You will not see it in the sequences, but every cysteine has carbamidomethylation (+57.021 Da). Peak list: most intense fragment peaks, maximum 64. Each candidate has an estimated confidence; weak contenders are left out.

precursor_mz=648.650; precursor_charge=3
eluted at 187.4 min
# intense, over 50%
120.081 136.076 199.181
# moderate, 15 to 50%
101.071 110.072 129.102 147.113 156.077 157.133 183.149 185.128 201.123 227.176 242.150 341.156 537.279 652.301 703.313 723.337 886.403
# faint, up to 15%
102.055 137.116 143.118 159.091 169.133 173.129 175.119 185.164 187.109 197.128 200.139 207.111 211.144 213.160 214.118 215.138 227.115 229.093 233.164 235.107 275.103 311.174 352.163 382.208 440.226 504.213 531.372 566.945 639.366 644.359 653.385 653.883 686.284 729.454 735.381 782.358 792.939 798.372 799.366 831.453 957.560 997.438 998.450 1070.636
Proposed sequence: NNQFQALLQYADPVNAH picked at isotope +1, probability 0.70; else NNQFQALLQ[Deamidated]YADPVNAH, probability 0.20
The 1 Da shift has two readings: isotope or deamidation.
Protein: Polypyrimidine tract-binding protein 3 (PTBP3, O95758)
Species: Homo sapiens
Marked peaks under the best match: y1 = 156.08 | y2 = 227.12 | y3 = 341.16 | y4 = 440.23 | y5 = 537.28 | y6 = 652.30 | y7 = 723.34 | y8 = 886.40 | b2 = 229.09 | b4 = 504.21 | b6 = 703.31 | y9-NH3 = 997.44 | b6-NH3 = 686.28 | b7-NH3 = 799.37 | AL-CO internal = 157.13 | PV-CO internal = 169.13 | AL internal = 185.13 | PV internal = 197.13 | LL-CO internal = 199.18 | YA-CO internal = 207.11 | VN internal = 214.12 | LL internal = 227.18 | YA internal = 235.11 | LQ internal = 242.15 | PVN internal = 311.17 | PVNA internal = 382.21 | imm. Q = 101.07 | imm. H = 110.07 | imm. F = 120.08 | imm. Y = 136.08 | y9-NH3 iso1 = 998.45

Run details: The biological source of the sample is Homo sapiens. Experimental condition: material: formalin-fixed paraffin-embedded tumor tissue; clinical group: diffuse large B-cell lymphoma; mixed: patient tumor and super-SILAC cell line standard; extract: tryptic peptides, strong anion exchange fractionation. Fragmentation used: HCD.